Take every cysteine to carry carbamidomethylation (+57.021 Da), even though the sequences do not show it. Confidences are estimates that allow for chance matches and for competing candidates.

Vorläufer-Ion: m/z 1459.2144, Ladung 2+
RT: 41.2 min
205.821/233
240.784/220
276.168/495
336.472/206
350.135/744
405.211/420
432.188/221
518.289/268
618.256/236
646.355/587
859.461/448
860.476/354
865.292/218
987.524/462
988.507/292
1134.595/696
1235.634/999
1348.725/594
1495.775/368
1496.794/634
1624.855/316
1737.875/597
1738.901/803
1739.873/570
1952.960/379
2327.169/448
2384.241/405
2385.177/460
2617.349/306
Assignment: AYDIAGPYNDVN[Deamidated]QFLTFQNVQIETR (speculative, 30%); or AYDIAGPYNDVNQ[Deamidated]FLTFQNVQIETR (speculative, 30%); or AYDIAGPYN[Deamidated]DVNQFLTFQNVQIETR (speculative, 20%); or AYDIAGPYNDVNQFLTFQNVQIETR as its M+1 isotope (speculative, 15%)
Assignments under the best match: {"y10+": 1235.63, "y14+": 1738.90, "b3+": 350.14, "y9+": 1134.60, "y11+": 1348.73, "y5+": 646.36, "y2+": 276.17, "y8+": 987.52, "y19+": 2327.17, "y7+": 859.46, "y3+": 405.21, "y16+": 1952.96, "y12+": 1495.78, "y4+": 518.29, "int(GPYN)": 432.19}

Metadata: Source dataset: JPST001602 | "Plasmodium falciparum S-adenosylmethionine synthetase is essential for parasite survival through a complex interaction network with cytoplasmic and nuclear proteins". The sample: organism: Plasmodium falciparum; strain: NF54; extract: streptavidin pull-down of biotinylated proteins; method: nanoLC-MS/MS Orbitrap Exploris 480 DDA positive mode. The peptides result from digestion with trypsin. Fragmentation mode: HCD.